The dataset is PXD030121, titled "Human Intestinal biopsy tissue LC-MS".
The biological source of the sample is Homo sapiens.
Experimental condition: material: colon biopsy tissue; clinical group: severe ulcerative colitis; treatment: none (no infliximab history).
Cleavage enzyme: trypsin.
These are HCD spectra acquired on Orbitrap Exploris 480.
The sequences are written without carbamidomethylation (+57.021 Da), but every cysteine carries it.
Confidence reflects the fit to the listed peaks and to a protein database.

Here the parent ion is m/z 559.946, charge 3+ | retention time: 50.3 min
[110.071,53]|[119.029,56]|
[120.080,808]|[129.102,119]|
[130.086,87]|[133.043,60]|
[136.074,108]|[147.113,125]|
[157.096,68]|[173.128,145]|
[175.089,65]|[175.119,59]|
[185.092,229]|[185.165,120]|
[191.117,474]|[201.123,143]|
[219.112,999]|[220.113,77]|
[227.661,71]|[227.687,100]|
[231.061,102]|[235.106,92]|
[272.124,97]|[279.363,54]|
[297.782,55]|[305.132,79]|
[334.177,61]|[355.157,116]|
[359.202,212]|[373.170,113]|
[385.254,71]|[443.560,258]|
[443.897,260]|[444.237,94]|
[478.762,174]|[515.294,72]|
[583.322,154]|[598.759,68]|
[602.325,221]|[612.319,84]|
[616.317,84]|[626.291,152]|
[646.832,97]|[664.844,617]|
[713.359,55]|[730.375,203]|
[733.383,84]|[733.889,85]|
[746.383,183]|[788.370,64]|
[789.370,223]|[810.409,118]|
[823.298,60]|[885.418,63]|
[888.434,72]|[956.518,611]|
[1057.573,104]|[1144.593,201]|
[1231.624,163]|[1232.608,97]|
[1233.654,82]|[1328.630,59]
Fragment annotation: {"y1": 147.113, "y5": 583.322, "y6": 746.383, "y8": 956.518, "y8^2": 478.762, "y9": 1057.573, "y10": 1144.593, "y11": 1231.624, "y11^2": 616.317, "y12^2": 664.844, "y13^2": 730.375, "b2": 219.112, "y1-H2O": 129.102, "y1-NH3": 130.086, "a2": 191.117, "internal PS-CO": 157.096, "internal PS": 185.092, "internal PSS": 272.124, "internal PSST": 373.170, "internal PLYHD": 626.291, "imm(H)": 110.071, "imm(F)": 120.080, "imm(Y)": 136.074, "b2 isotope": 220.113}
Putative peptide: FAMPSSTPLYHDAIK
Confidence in the match: 99%
Could also be: none in contention
Modifications: none
Formula: C77H116N18O22S
Theoretical neutral mass: 1676.8232 Da
Intensity explained: 61%
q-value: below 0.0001
Species: Homo sapiens
Stretches of unproven order: F1-A2, P8-L9, H11-I14